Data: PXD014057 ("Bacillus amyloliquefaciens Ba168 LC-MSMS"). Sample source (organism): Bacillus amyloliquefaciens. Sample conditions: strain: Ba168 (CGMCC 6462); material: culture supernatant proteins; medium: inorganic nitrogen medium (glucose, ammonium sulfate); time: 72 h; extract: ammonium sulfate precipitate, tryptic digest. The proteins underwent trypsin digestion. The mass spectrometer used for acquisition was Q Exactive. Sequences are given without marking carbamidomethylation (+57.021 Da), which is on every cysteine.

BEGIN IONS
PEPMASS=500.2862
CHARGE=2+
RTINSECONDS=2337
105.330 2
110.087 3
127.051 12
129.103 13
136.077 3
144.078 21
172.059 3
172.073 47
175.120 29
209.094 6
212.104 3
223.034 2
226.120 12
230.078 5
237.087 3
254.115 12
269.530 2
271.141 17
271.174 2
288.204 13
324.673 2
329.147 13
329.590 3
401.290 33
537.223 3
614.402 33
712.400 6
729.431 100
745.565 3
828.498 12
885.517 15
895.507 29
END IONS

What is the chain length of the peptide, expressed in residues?
It contains 9 residues.

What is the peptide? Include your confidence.
NGVDNVIIR [probable]

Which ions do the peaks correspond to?
- 144.078: a2
- 172.073: b2
- 175.120: y1
- 230.078: internal DN
- 254.115: b3-NH3
- 271.141: b3
- 271.174: y2-NH3
- 288.204: y2
- 329.147: internal VDN
- 401.290: y3
- 614.402: y5
- 712.400: y6-NH3
- 729.431: y6
- 828.498: y7
- 885.517: y8

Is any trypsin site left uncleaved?
Count: 0.